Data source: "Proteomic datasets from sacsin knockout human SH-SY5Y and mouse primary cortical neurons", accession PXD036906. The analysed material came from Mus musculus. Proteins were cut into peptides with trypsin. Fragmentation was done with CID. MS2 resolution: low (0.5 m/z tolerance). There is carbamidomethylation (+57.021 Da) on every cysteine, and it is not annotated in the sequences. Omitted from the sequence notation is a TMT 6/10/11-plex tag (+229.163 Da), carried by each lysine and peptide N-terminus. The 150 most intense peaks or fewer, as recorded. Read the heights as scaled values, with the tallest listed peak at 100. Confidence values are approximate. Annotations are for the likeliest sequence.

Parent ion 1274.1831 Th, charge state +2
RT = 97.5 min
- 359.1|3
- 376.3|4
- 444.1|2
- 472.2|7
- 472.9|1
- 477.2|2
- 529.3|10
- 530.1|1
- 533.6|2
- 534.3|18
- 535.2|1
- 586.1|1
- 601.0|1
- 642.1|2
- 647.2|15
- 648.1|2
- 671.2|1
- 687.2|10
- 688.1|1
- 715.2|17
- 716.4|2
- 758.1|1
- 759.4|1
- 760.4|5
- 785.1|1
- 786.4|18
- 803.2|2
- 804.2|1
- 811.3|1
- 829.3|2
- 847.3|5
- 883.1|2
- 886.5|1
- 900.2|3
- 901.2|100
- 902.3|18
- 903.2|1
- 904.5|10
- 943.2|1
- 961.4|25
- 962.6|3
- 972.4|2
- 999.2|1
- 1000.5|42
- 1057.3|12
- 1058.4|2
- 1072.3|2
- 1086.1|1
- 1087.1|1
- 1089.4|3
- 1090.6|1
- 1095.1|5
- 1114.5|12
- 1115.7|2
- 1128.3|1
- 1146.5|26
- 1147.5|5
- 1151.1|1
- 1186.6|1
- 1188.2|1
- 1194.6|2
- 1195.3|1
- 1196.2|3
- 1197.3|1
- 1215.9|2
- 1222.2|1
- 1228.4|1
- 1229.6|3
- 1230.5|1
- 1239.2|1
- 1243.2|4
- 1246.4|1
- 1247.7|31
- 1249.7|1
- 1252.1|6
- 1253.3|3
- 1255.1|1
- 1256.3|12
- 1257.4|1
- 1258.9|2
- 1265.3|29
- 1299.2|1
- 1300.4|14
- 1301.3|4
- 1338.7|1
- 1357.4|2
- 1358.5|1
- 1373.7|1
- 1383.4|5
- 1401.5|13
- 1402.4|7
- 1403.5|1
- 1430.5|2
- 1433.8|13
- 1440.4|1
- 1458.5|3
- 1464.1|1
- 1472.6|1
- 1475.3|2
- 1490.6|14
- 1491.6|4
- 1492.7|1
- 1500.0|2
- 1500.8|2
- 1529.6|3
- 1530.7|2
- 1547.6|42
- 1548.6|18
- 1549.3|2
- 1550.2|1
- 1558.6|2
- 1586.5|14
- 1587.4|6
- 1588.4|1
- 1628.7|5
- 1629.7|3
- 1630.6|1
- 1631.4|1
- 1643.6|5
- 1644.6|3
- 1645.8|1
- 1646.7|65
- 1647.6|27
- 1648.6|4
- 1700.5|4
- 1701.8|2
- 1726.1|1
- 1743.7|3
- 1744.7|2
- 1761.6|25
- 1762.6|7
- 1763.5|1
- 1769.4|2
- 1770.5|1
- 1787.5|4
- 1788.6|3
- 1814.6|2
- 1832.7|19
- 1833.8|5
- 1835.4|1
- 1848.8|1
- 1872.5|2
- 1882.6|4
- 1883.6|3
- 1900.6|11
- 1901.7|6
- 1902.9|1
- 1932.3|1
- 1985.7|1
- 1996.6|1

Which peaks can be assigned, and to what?
y1 376.3; b2 472.2; y2 477.2; b3 529.3; b3 isotope 530.1; y3 534.3; y3 isotope 535.2; y4 647.2; y4 isotope 648.1; a4 687.2; b4 715.2; b4 isotope 716.4; y5 760.4; b5 786.4; y6-H2O 829.3; y6 847.3; b6 901.2; b6 isotope 902.3; y7 904.5; y8 961.4; b7 1000.5; b8 1057.3; b8 isotope 1058.4; y9 1089.4; y20(2+) 1095.1; b9 1114.5; y10 1146.5; y10 isotope 1147.5; y11-H2O 1229.6; y11 1247.7; parent-H2O(2+) 1265.3; b10 1300.4; b10 isotope 1301.3; b11-H2O 1383.4; b11 1401.5; b11 isotope 1402.4; y12 1433.8; b12 1458.5; y13 1490.6; y13 isotope 1491.6; y14-H2O 1529.6; y14 1547.6; y14 isotope 1548.6; a13 1558.6; b13 1586.5; b13 isotope 1587.4; y15-H2O 1628.7; b14 1643.6; b14 isotope 1644.6; y15 1646.7; y15 isotope 1647.6; b15 1700.5; y16-H2O 1743.7; y16 1761.6; y16 isotope 1762.6; b16 1787.5; b16 isotope 1788.6; y17 1832.7; y17 isotope 1833.8; b17 1900.6; b17 isotope 1901.7

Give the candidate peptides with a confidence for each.
EIGWADVGGWTGQGGSILGTK - secure

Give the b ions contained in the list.
b2, b3, b4, b5, b6, b7, b8, b9, b10, b11, b12, b13, b14, b15, b16 and b17.

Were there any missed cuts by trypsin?
Missed sites: 0.